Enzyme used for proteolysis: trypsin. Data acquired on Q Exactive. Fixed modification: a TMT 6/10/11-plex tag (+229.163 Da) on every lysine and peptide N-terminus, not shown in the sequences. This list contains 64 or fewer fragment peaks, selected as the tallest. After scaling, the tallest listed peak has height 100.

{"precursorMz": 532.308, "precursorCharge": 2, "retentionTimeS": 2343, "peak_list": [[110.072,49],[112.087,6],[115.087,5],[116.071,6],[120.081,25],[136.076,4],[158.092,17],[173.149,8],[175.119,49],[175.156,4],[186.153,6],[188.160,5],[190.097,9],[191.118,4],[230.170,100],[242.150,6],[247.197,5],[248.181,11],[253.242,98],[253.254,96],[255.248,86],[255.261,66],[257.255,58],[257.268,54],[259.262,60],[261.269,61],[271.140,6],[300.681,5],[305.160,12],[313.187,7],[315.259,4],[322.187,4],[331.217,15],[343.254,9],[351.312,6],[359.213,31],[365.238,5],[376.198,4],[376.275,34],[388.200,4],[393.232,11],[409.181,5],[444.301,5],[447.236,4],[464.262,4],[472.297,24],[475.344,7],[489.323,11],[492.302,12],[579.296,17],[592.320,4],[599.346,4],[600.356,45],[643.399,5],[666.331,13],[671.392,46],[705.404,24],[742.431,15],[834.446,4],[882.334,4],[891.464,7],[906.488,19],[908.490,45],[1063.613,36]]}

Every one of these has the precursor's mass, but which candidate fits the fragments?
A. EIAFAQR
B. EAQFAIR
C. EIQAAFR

EIQAAFR, option C.

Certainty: almost certain, 99%
Peak labels:
* 112.087 = immonium R-17
* 120.081 = immonium F
* 158.092 = y1-17
* 175.119 = y1
* 230.170 = tag ion
* 271.140 = QAA internal
* 305.160 = y2-17
* 313.187 = IQA internal
* 322.187 = y2
* 331.217 = a1
* 359.213 = b1
* 376.198 = y3-17
* 444.301 = a2
* 447.236 = y4-17
* 464.262 = y4
* 472.297 = b2
* 592.320 = y5
* 600.356 = b3
* 643.399 = a4
* 671.392 = b4
* 705.404 = y6
* 742.431 = b5
* 1063.613 = parent